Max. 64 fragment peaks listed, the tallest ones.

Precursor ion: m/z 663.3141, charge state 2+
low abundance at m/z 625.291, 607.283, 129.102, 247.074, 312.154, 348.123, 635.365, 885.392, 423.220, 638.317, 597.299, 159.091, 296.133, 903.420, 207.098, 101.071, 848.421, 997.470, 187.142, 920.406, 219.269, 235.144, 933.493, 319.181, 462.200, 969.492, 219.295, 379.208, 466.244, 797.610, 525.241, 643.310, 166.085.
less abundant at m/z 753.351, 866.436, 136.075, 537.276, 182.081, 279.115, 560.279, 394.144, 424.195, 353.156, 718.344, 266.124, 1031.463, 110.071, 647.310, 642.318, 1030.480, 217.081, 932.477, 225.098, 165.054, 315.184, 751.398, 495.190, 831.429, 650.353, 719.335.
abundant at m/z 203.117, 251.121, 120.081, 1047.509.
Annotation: 101.071 imm(Q), 110.071 imm(H), 120.081 imm(F), 136.075 imm(Y), 182.081 y1, 217.081 internal DT, 225.098 internal SH, 247.074 internal MD, 251.121 a2, 266.124 internal HQ, 279.115 b2, 296.133 internal ASH, 348.123 internal MDT, 353.156 internal SHQ, 379.208 internal HQL, 394.144 b3, 423.220 y3, 424.195 internal ASHQ, 495.190 b4, 560.279 y4, 647.310 y5, 718.344 y6, 831.429 y7, 885.392 b8-H2O, 903.420 b8, 932.477 y8, 1030.480 y9-NH3, 1031.463 b9, 1047.509 y9
Putative peptide: FMDTLASHQLY - confident, 99%
Elemental formula: C60H88N14O18S
Monoisotopic mass: 1324.6122 Da
Precursor mass error: +1.1 ppm
Backbone bonds with an ion: 9 of 10
From protein: Presenilin-2 (PSEN2, P49810)
Organism: Homo sapiens

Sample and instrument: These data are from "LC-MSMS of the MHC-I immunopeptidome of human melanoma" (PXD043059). The biological source of the sample is Homo sapiens. The sample: extract: MHC class I immunoprecipitated peptides. No protease step here; the peptides were measured undigested. The instrument in this experiment was orbitrap.